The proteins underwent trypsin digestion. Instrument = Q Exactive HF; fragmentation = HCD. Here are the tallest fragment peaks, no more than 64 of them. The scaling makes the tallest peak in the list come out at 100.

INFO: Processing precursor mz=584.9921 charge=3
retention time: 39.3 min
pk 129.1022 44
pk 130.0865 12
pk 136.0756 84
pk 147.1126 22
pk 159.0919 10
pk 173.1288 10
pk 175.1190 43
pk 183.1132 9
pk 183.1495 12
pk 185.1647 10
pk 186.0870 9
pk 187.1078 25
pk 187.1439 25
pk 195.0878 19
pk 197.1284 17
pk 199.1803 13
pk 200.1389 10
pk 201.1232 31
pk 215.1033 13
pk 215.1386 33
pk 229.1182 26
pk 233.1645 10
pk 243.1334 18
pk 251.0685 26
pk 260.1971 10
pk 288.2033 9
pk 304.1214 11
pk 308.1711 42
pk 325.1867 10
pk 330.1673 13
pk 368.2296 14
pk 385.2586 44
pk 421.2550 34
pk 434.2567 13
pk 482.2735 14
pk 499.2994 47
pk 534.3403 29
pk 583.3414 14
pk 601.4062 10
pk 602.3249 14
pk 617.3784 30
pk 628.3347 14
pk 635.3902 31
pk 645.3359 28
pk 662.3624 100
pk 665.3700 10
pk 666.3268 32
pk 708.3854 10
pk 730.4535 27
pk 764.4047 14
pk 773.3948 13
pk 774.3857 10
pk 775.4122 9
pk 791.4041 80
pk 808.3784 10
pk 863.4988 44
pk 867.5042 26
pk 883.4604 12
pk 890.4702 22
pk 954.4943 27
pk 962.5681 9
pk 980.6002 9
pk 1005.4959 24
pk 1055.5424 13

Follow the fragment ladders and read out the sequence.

The precursor has m/z 584.9921 and charge 3+, which gives a neutral mass of 1751.954 Da.

y series read C-terminus first; origin at water plus a proton (19.018):
y1 175.1190: +156.1012 = R
y2 288.2033: +113.0843 = L/I
y3 385.2586: +97.0553 = P
y4 499.2994: +114.0408 = N
y5 662.3624: +163.0630 = Y
y6 791.4041: +129.0417 = E
y7 890.4702: +99.0661 = V
y8 1005.4959: +115.0257 = D
Between the last y ion and the whole peptide (MH+): 747.47 = an unassigned stretch

b series, read from the N-terminus, beginning at a proton (1.007):
b2 195.0878: +194.0805 = tentatively G + H, order unknown
b3 308.1711: +113.0833 = L/I
b4 421.2550: +113.0839 = L/I
b5 534.3403: +113.0853 = L/I
b6 635.3902: +101.0499 = T
b8 863.4988: +228.1086 = tentatively D + L/I, or E + V, or M + P, order unknown
b9 962.5681: +99.0693 = V

Given the precursor mass, the b ion at 635.3902 and the y ion at 1005.4959 break bonds that are 113.08 apart: L/I

Combined: <194.0805>LLLTLDVEYNPLR. These steps give only the mass of each gap. L stands for leucine or isoleucine, which have the same mass.

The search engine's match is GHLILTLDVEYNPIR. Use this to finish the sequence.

194.0805 = GH (calculated 194.080)
Whole peptide: calculated 1751.957 Da, measured 1751.954.

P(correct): 0.99
Matched peaks: 175.12 is y1, 288.20 is y2, 385.26 is y3, 499.30 is y4, 662.36 is y5, 791.40 is y6, 890.47 is y7, 1005.50 is y8, 195.09 is b2, 308.17 is b3, 421.26 is b4, 534.34 is b5, 635.39 is b6, 863.50 is b8, 962.57 is b9, 368.23 is y3-NH3, 482.27 is y4-NH3, 645.34 is y5-NH3, 773.39 is y6-H2O, 774.39 is y6-NH3, 617.38 is b6-H2O, 187.11 is internal DV-CO, 187.14 is internal LT-CO, 197.13 is internal LT-H2O, 201.12 is internal LD-CO, 215.10 is internal DV, 215.14 is internal LT, 229.12 is internal LD, 325.19 is internal NPI, 330.17 is internal TLD, 136.08 is immonium Y